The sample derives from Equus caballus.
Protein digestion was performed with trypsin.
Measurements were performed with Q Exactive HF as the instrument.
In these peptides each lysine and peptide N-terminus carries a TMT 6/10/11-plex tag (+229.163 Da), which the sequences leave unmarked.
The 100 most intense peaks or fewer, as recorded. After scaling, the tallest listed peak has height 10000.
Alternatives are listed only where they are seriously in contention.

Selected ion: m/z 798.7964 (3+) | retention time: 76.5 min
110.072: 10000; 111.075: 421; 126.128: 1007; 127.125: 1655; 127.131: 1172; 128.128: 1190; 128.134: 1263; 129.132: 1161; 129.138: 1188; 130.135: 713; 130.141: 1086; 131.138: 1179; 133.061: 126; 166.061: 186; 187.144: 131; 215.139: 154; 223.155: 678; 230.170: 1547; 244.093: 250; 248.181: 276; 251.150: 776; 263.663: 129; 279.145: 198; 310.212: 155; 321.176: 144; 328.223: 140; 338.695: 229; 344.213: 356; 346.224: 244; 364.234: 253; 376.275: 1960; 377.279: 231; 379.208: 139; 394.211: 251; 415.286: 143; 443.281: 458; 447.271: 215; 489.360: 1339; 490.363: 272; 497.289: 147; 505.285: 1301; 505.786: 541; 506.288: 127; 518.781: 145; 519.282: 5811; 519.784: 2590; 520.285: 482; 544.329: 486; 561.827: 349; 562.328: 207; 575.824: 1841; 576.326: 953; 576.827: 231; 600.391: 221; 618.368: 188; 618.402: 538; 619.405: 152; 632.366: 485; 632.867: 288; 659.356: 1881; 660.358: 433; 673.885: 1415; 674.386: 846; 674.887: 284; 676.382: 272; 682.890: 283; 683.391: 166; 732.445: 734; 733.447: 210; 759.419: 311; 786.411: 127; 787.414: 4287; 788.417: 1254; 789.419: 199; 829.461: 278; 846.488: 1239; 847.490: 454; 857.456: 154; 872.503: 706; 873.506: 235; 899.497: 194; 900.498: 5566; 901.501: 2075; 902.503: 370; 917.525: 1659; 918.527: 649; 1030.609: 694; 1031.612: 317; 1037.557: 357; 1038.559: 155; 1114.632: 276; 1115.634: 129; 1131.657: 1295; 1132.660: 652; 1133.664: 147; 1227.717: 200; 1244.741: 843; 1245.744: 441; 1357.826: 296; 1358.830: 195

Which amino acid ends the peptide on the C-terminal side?
K (lysine).

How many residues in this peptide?
It has 17 residues.

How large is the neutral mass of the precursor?
It comes to 2393.367 Da, via (m/z − 1.00728) × 3.

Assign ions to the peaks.
- imm H, 110.072
- imm H 13C, 111.075
- reporter ion, 126.128
- reporter ion, 127.125
- reporter ion, 127.131
- reporter ion, 128.128
- reporter ion, 128.134
- reporter ion, 129.132
- reporter ion, 129.138
- reporter ion, 130.135
- reporter ion, 130.141
- reporter ion, 131.138
- int(IT-CO), 187.144
- int(IT), 215.139
- int(IH-CO), 223.155
- tag ion, 230.170
- int(DQ), 244.093
- int(IH), 251.150
- int(LIT-H2O), 310.212
- int(LIT), 328.223
- b1, 344.213
- int(IHL), 364.234
- y1, 376.275
- y1 13C, 377.279
- int(QIH), 379.208
- a2, 415.286
- b2, 443.281
- y2, 489.360
- y2 13C, 490.363
- b7^2, 519.282
- b7^2 13C, 519.784
- b7^2 13C2, 520.285
- b3, 544.329
- b8^2, 575.824
- b8^2 13C, 576.326
- b8^2 13C2, 576.827
- y3-H2O, 600.391
- y3, 618.402
- y3 13C, 619.405
- b9^2, 632.366
- b9^2 13C, 632.867
- b4, 659.356
- b4 13C, 660.358
- b10-H2O^2, 673.885
- b10-H2O^2 13C, 674.386
- b10-H2O^2 13C2, 674.887
- b10^2, 682.890
- b10^2 13C, 683.391
- y4, 732.445
- y4 13C, 733.447
- a5, 759.419
- b5, 787.414
- b5 13C, 788.417
- b5 13C2, 789.419
- y5-NH3, 829.461
- y5, 846.488
- y5 13C, 847.490
- a6, 872.503
- a6 13C, 873.506
- b6, 900.498
- b6 13C, 901.501
- b6 13C2, 902.503
- y6, 917.525
- y6 13C, 918.527
- y7, 1030.609
- y7 13C, 1031.612
- b7, 1037.557
- b7 13C, 1038.559
- y8-NH3, 1114.632
- y8-NH3 13C, 1115.634
- y8, 1131.657
- y8 13C, 1132.660
- y8 13C2, 1133.664
- y9-NH3, 1227.717
- y9, 1244.741
- y9 13C, 1245.744
- y10, 1357.826
- y10 13C, 1358.830

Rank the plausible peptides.
NVTDQIHLITLANNELK (0.99)